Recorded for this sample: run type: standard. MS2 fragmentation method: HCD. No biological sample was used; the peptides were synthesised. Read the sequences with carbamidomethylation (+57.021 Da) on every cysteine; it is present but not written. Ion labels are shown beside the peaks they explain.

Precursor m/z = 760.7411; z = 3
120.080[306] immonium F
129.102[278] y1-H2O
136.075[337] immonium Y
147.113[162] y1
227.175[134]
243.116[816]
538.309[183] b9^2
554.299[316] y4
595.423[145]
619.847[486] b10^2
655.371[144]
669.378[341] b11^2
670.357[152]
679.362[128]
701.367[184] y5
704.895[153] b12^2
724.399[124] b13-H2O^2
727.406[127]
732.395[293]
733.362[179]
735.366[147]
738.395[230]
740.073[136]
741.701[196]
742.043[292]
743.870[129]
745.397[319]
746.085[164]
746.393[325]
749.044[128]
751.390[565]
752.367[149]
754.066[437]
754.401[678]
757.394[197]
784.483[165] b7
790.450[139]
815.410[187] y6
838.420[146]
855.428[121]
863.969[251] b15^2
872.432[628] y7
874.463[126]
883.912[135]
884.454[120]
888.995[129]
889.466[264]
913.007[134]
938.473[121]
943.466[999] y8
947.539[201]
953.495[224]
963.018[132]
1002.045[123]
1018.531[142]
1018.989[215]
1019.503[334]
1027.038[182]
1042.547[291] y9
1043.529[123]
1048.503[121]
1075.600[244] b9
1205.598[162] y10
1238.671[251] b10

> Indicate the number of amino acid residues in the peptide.
19 residues.

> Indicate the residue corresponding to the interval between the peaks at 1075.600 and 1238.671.
A difference of 163.071 is observed; it matches tyrosine (Y), residue mass 163.063.

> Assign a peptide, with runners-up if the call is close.
KLTLSQIYQYVAGNFPFYK
Chance of being right: 99%
Alternatives: none close

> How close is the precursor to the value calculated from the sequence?
Calculated m/z 760.7403 implies an error of +1.1 ppm.

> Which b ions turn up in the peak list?
b7, b9, b10, b11, b12 and b15.

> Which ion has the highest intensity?
m/z 943.466 is due to y8, that is, the last 8 residues (AGNFPFYK), charge 1+.